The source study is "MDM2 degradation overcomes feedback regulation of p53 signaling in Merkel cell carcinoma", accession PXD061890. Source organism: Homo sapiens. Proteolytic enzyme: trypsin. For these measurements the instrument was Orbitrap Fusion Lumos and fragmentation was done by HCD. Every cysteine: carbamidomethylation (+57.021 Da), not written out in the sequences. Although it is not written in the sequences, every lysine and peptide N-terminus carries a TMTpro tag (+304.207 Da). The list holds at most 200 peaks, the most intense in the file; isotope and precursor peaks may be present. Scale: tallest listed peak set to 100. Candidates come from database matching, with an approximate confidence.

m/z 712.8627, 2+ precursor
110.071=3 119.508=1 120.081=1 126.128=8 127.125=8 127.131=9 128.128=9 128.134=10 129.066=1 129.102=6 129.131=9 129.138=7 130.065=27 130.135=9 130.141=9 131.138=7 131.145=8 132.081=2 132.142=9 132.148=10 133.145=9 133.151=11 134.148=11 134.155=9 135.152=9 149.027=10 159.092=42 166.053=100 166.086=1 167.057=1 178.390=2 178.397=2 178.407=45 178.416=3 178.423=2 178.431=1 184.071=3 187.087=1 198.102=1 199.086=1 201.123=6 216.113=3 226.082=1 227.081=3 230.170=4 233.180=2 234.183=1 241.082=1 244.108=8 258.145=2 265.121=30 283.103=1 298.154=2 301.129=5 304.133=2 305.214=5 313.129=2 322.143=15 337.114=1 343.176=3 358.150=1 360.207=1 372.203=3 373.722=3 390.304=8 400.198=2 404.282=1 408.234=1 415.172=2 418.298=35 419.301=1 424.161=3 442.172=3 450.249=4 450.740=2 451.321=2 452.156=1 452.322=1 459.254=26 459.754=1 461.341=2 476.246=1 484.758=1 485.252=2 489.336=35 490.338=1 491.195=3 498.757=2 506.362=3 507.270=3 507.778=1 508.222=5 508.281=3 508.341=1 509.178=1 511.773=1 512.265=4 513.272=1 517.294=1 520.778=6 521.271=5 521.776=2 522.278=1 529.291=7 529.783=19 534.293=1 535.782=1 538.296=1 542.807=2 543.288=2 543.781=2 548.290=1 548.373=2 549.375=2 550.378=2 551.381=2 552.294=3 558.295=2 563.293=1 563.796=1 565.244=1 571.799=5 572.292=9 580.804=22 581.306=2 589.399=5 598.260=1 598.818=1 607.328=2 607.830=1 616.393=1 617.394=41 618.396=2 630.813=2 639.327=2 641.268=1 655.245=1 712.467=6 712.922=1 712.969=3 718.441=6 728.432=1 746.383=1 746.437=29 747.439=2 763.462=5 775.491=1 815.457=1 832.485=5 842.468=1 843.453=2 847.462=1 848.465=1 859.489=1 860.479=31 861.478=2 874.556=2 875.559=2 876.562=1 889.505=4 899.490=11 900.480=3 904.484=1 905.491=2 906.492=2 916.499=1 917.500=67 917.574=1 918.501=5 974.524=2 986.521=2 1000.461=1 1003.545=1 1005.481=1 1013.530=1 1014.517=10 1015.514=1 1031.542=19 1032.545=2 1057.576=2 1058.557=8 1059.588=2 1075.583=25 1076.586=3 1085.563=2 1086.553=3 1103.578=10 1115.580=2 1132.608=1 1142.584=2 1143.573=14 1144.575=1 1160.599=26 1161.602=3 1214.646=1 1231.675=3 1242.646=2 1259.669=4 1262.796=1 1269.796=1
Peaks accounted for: y1 +M(ox) (166.053), y2 +V (265.121), y3 +G (322.143), y4 +W (508.222), y5 +G (565.244), b1 +L (418.298), b2 +A (489.336), b3 +Q (617.394), b4 +E (746.437), b5 +N (860.479), b6 +G (917.500), b7 +W (1103.578), b8 +G (1160.599), b9 +V (1259.669), y2-CH4SO (201.123), y3-CH4SO (258.145), y3-H2O (304.133), b4-H2O (728.432), b5-H2O (842.468), b5-NH3 (843.453), b6-H2O (899.490), b6-NH3 (900.480), b7-H2O (1085.563), b7-NH3 (1086.553), b8-H2O (1142.584), b8-NH3 (1143.573), b9-NH3 (1242.646), a1 (390.304), a2 (461.341), a3 (589.399), a4 (718.441), a5 (832.485), a6 (889.505), a7 (1075.583), a8 (1132.608), a9 (1231.675), internal-GW-CO (216.113), internal-GW (244.108), internal-GWG (301.129), internal-WGV (343.176), internal-NGW (358.150), internal-GWGV (400.198), internal-NGWG (415.172), imm(W) (159.092), whole tag (305.214), reporter ion (126.128), reporter ion (127.125), reporter ion (127.131), reporter ion (128.128), reporter ion (128.134), reporter ion (129.131), reporter ion (129.138), reporter ion (130.135), reporter ion (130.141), reporter ion (131.138), reporter ion (131.145), reporter ion (132.142), reporter ion (132.148), reporter ion (133.145), reporter ion (133.151), reporter ion (134.148), reporter ion (134.155), reporter ion (135.152), y1 iso1 (167.057), b1 iso1 (419.301), b2 iso1 (490.338), b3 iso1 (618.396), b4 iso1 (747.439), b5 iso1 (861.478), b6 iso1 (918.501), a7 iso1 (1076.586), b8-NH3 iso1 (1144.575), b8 iso1 (1161.602)
Possible sequences:
* LAQENGWGVM(ox) | 99%
PTMs: oxidation on M10
Monoisotopic mass: 1423.7090 Da
Precursor mass error: +1.3 ppm
Intensity explained: 66%
Cleavages seen: 9 of 9
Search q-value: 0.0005
Observed mass: 1423.711 Da
Peptide ends: one end was not made by the enzyme
Residues the ladder does not order: none